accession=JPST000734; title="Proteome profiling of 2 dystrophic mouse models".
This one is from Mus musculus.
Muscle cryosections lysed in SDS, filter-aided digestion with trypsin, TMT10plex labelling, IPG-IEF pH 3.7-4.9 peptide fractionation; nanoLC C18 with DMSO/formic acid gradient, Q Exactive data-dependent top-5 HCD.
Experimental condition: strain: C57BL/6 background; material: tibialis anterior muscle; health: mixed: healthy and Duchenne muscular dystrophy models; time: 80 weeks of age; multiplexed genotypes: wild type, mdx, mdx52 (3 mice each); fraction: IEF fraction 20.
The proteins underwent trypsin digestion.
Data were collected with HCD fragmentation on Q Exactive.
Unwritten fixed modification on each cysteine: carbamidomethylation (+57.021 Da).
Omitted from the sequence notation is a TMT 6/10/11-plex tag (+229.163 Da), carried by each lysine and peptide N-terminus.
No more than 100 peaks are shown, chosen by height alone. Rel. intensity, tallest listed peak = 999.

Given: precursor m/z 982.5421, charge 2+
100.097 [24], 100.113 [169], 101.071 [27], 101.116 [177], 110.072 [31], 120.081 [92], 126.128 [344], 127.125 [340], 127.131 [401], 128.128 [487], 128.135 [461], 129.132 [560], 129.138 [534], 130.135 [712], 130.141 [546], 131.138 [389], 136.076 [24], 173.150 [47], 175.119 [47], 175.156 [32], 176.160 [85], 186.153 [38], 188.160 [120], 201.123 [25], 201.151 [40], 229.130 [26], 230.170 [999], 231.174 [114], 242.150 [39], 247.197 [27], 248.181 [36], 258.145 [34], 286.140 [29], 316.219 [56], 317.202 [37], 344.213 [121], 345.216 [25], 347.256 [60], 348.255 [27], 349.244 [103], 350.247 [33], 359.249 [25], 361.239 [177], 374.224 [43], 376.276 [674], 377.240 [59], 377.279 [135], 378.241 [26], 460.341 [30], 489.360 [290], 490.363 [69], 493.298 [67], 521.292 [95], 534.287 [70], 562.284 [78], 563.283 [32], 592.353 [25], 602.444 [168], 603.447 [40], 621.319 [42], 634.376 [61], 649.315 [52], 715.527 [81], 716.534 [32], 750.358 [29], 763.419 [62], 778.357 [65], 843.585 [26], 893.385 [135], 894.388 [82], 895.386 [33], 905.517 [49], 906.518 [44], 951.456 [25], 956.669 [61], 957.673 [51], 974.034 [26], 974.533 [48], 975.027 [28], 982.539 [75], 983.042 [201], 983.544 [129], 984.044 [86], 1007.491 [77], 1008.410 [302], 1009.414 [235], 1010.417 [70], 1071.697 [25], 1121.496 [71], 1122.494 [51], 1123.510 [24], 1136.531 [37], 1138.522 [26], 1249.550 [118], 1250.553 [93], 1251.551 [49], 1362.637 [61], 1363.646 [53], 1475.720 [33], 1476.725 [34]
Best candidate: NW[+31.9898]SEDDLQLLIK (90%)
Formula: C82[13C]8H144N18[15N]2O28 | Monoisotopic mass: 1963.0668 Da | Share of listed intensity explained: 78% | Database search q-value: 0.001 | From protein: DnaJ homolog subfamily C member 2 (Dnajc2, P54103) | Taxon: Mus musculus
Peak identities:
cleaved tag: 230.170
tag reporter: 130.135
y1+: 376.276
tag reporter: 129.132
tag reporter: 130.141
tag reporter: 129.138
tag reporter: 128.128
tag reporter: 128.135
tag reporter: 127.131
tag reporter: 131.138
tag reporter: 126.128
tag reporter: 127.125
b6+: 1008.410
y2+: 489.360
b6+ iso1: 1009.414
y3+: 602.444
y1+ iso1: 377.279
b5+: 893.385
b1+: 344.213
b8+: 1249.550
cleaved tag iso1: 231.174
b8+ iso1: 1250.553
b5+ iso1: 894.388
y4+: 715.527
b2+: 562.284
precursor++: 982.539
b7+: 1121.496
b6+ iso2: 1010.417
a2+: 534.287
y2+ iso1: 490.363
b4+: 778.357
y6+: 956.669
b9+: 1362.637
a1+: 316.219
b9+ iso1: 1363.646
b3+: 649.315
y6+ iso1: 957.673
b7+ iso1: 1122.494
b8+ iso2: 1251.551
precursor-NH3++ iso1: 974.533
a3+: 621.319
y3+ iso1: 603.447
b10+ iso1: 1476.725
b5+ iso2: 895.386
b10+: 1475.720
y4+ iso1: 716.534
b2+ iso1: 563.283
a4+: 750.358
precursor-NH3++ iso2: 975.027
immonium Q: 101.071
y5+: 843.585
precursor-NH3++: 974.034
y7+: 1071.697
y1-NH3+: 359.249
b1+ iso1: 345.216